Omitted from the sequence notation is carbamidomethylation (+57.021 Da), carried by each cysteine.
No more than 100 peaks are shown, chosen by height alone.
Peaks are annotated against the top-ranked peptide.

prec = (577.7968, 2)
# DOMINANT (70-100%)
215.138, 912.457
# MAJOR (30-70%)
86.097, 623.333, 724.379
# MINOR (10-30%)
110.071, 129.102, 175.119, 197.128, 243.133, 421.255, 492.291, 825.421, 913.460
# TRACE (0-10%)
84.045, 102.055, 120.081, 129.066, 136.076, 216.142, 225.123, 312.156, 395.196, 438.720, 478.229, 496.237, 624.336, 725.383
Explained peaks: 84.045 is imm E-H2O | 86.097 is imm L/I | 102.055 is a1 | 120.081 is imm F | 175.119 is y1 | 215.138 is a2 | 216.142 is a2 isotope | 225.123 is b2-H2O | 243.133 is b2 | 312.156 is b3-H2O | 421.255 is y3 | 492.291 is y4 | 623.333 is y5 | 624.336 is y5 isotope | 724.379 is y6 | 725.383 is y6 isotope | 825.421 is y7 | 912.457 is y8 | 913.460 is y8 isotope
Top candidate: EISTTMAFVR, 0.99
PTMs: none
Elemental formula: C50H83N13O16S
Mass error: -0.9 ppm
Matched intensity: 84%
Backbone bonds with an ion: 7 of 9
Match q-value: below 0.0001
Taxon: Pseudomonas putida
Order not shown by the fragments: E1-I2, F8-V9

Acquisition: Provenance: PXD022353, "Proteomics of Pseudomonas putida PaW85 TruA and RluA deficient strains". The sample under study is from Pseudomonas putida KT2440. Sample conditions: strain: PaW85 (KT2440 isogenic); material: whole cells; genotype: truA deletion; medium: M9 glucose + casamino acids; time: mid-log phase. The protease used was trypsin. The instrument was LTQ Orbitrap XL.